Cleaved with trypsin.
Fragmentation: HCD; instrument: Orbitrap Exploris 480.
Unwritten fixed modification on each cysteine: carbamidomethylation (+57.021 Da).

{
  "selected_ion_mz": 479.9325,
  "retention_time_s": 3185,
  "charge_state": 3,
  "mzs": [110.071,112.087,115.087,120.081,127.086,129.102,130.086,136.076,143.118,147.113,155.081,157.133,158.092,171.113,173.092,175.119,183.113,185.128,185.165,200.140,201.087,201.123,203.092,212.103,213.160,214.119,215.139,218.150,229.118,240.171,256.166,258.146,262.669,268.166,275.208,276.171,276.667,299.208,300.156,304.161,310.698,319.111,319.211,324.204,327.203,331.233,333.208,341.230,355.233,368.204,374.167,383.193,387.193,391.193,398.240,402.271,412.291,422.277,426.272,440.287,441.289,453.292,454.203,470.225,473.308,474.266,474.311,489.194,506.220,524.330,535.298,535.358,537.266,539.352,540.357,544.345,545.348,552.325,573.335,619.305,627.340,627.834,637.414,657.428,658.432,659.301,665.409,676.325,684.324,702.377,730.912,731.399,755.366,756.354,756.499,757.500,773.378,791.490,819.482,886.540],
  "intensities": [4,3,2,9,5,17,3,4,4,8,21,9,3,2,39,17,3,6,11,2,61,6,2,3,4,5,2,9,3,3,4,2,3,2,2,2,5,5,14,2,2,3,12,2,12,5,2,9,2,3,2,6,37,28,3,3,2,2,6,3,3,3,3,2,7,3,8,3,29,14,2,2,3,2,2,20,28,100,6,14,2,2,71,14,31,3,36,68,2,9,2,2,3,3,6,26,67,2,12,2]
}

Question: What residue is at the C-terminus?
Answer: That is arginine (R).

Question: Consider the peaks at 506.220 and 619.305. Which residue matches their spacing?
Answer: The residue mass of leucine or isoleucine (L/I) is 113.084, which matches the gap of 113.085.

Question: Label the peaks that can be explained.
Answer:
ion	m/z
y1+	175.119
y2+	304.161
y3+	391.193
y4+	506.220
y5+	619.305
y6+	676.325
y7+	773.378
y7++	387.193
b2+	185.128
b3+	341.230
b5+	552.325
b5++	276.667
b6+	665.409
b6++	333.208
b8+	819.482
y1-NH3+	158.092
y3-NH3+	374.167
y4-NH3+	489.194
y6-NH3+	659.301
y7-H2O+	755.366
y7-NH3+	756.354
b3-NH3+	324.204
b5-NH3+	535.298
a2+	157.133
a5+	524.330
a6+	637.414
a8+	791.490
int(PG-CO)	127.086
int(GI-CO)	143.118
int(PG)	155.081
int(GI)	171.113
int(ID-CO)	201.123
int(PN)	212.103
int(ID)	229.118
int(IPG)	268.166
int(RPN)	368.204
int(PGID)	383.193
int(PGIDS)	470.225
immonium R-NH3	112.087

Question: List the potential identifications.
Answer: ALRPNIPGIDSER
Chance of being right: 99%
Likely interfering peptide: AEVLAAAIAK [z=2] - y1+ 147.113, b2+ 201.087, y2+ 218.150, b3+ 300.156, y3+ 331.233, y4+ 402.271, y5+ 473.308, y6+ 544.345, y7+ 657.428, y8+ 756.499